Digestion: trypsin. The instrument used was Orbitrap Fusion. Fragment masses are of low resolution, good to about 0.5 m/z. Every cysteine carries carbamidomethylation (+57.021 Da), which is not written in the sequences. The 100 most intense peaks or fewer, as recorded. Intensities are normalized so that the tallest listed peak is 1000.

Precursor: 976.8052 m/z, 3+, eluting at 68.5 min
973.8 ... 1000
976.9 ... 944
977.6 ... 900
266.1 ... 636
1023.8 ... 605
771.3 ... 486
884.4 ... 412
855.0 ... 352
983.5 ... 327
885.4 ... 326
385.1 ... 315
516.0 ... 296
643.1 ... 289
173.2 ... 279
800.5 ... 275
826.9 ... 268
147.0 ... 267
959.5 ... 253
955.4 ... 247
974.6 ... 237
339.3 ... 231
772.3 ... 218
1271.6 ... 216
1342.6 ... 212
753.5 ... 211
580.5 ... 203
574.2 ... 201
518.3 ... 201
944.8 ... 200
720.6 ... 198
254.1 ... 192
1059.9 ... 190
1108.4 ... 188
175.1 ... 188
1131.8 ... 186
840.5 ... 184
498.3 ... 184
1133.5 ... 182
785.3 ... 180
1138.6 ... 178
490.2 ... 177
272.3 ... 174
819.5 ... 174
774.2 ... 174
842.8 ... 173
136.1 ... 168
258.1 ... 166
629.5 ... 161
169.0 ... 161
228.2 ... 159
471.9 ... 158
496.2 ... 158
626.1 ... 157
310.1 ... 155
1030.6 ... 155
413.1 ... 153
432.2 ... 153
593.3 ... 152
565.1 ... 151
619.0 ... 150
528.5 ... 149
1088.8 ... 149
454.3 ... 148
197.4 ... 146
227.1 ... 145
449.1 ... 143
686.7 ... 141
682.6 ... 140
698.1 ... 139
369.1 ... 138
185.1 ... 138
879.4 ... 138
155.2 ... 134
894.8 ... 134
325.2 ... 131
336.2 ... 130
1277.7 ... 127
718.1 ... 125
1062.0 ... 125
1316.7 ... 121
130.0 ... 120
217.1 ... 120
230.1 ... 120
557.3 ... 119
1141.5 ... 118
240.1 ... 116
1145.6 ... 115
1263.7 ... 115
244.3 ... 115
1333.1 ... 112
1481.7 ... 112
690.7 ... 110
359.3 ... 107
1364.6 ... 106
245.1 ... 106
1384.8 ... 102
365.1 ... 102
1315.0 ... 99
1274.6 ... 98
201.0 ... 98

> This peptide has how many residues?
The peptide has 27 residues.

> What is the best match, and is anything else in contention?
AGHFDNEIVPVGDFGVDEGPRETTLEK (confident)

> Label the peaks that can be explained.
973.8: y_18²⁺
266.1: b_3
771.3: b_7
884.4: b_8
983.5: b_9
385.1: a_4
516.0: y_9²⁺
147.0: y_1
772.3: b_7 isotope
490.2: y_4
258.1: y_2-H2O
1030.6: y_9
413.1: b_4
619.0: b_12²⁺
1274.6: y_11